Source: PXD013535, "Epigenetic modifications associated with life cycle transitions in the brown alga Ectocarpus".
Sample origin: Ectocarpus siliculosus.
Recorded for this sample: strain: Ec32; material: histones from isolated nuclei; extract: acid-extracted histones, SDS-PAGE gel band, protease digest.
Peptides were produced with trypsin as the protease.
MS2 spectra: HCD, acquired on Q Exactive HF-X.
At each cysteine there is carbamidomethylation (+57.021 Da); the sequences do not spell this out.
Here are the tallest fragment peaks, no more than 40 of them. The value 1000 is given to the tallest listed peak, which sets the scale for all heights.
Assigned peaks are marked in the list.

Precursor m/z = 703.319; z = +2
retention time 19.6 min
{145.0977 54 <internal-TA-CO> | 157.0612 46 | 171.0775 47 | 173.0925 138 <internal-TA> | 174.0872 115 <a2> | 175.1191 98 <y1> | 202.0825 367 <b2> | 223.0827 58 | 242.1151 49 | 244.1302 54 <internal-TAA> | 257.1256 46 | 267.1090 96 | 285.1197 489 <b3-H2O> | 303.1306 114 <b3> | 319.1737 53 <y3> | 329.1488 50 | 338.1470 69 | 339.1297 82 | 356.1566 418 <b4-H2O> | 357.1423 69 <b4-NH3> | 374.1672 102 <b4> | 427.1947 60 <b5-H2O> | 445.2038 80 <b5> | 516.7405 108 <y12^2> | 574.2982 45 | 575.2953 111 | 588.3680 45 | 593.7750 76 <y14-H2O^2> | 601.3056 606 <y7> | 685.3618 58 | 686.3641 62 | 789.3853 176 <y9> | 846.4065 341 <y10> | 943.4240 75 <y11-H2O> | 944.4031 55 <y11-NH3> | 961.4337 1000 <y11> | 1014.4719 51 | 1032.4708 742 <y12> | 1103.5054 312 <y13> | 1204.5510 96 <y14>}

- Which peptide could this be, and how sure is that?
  {"NSTAAN[Deamidated]GSTPGGAGSR": "secure, 99%"}